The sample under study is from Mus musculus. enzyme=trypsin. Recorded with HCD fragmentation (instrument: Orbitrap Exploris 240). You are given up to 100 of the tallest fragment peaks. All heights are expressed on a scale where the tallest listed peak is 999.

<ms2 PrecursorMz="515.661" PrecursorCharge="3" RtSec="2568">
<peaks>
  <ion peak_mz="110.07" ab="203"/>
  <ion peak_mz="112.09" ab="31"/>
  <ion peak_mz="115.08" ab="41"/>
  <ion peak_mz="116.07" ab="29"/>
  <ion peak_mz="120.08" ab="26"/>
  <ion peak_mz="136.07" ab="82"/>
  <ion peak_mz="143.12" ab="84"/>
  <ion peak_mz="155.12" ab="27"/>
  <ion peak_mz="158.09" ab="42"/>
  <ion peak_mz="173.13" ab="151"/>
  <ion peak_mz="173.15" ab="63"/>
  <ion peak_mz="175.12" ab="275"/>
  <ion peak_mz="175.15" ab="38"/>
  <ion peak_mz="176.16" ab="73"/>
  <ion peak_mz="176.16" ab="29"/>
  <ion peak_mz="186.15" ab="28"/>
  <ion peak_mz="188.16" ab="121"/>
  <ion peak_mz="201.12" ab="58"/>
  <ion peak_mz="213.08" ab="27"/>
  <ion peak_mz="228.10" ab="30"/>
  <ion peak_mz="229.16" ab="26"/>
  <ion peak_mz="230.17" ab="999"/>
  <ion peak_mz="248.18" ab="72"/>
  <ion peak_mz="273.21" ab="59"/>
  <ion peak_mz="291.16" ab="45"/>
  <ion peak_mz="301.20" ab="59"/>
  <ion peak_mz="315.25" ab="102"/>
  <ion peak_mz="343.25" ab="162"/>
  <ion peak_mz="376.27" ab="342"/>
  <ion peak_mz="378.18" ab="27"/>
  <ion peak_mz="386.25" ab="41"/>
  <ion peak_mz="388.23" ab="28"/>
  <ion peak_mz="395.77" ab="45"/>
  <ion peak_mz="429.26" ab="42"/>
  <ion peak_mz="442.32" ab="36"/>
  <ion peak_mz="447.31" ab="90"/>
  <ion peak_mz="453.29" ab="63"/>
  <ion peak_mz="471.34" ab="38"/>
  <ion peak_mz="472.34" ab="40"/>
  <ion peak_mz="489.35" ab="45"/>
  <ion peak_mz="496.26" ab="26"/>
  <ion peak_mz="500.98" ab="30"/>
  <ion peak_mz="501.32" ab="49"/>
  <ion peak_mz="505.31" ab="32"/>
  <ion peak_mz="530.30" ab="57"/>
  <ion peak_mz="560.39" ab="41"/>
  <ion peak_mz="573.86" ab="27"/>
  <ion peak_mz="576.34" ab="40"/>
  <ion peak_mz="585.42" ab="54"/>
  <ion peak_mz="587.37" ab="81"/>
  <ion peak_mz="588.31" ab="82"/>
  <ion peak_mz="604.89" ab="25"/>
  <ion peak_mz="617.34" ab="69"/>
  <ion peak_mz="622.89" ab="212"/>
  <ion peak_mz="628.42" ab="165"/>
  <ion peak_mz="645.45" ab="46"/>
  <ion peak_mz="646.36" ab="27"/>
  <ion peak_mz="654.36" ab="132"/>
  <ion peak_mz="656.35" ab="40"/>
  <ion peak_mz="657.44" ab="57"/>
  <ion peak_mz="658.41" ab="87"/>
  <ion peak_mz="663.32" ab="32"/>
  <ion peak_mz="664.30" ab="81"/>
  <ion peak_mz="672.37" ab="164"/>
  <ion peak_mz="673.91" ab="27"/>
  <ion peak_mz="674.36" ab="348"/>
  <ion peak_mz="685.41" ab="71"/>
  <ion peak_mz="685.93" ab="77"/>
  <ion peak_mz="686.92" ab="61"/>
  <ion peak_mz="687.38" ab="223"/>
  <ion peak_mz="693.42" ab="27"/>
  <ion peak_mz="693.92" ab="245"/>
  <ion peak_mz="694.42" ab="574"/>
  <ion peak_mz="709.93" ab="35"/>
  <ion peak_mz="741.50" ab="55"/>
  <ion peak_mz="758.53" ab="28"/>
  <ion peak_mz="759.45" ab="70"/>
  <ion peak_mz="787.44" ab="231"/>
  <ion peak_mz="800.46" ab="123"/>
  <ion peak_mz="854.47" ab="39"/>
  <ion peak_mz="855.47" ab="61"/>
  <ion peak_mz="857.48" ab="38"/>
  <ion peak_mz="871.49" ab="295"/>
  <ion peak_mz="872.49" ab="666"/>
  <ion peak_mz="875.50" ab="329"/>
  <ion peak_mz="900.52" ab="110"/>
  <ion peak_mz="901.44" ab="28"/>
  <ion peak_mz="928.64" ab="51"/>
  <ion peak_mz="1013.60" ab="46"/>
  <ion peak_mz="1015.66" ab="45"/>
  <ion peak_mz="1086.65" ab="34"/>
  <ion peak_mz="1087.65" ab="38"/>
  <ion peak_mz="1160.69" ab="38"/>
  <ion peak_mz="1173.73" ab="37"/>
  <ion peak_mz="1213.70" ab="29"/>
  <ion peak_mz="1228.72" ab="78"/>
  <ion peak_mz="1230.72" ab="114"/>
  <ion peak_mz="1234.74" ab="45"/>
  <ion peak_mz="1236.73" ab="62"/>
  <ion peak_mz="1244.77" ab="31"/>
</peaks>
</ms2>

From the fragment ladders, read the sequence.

The precursor has m/z 515.661 and charge 3+, which gives a neutral mass of 1543.961 Da.

The y ladder begins at 19.018 (water plus a proton) and is read from the C-terminus:
y1 175.12: +156.10 = R
y3 645.45: +470.33 = a gap that fits K(+229.16) + L/I (order open)
y4 758.53: +113.08 = L/I
y6 928.64: +170.11 = a gap that fits A + V, or G + L/I (order open)
y7 1015.66: +87.02 = S
y9 1173.73: +158.07 = a gap that fits A + S, or G + T (order open)
y10 1244.77: +71.04 = A
Step from the final y ion to the whole peptide (MH+): 300.20 = A with the terminal +229.16

b ions in order from the N-terminus, measured from a proton (1.007):
b1 301.20: +300.19 = A with the terminal +229.16
b? 429.26: +128.06 = a gap that fits Q, or A + G (order open)
b? 530.30: +101.04 = T
b? 617.34: +87.04 = S
b? 674.36: +57.02 = G
b? 787.44: +113.08 = L/I
b? 900.52: +113.08 = L/I
b? 1013.60: +113.08 = L/I
MH+ less water exceeds the last b ion by 513.36, corresponding to a gap that fits K(+229.16) + R (order open)

Joining the ladders at b 429.26 and y 1173.73: 57.01 = G
Joining the ladders at b 1013.60 and y 175.12: 357.26 = K(+229.16)

We match the spectrum to [TMT6plex]-AAGTSGLILK[TMT6plex]R, calculated mass 1543.982 Da. The masses do not tell L from I, so that choice is not read from the ladders.

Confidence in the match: 0.99
What each peak is:
ion	m/z
y1	175.12
y3	645.45
y4	758.53
y6	928.64
y7	1015.66
y9	1173.73
y9^2	587.37
y10	1244.77
y10^2	622.89
b1	301.20
b3	429.26
b4	530.30
b5	617.34
b6	674.36
b7	787.44
b8	900.52
b9	1013.60
b10^2	685.93
y1-NH3	158.09
y3-NH3	628.42
y4-NH3	741.50
b6-H2O	656.35
a1	273.21
a6	646.36
a7	759.45
immonium R-NH3	112.09
cleaved tag	230.17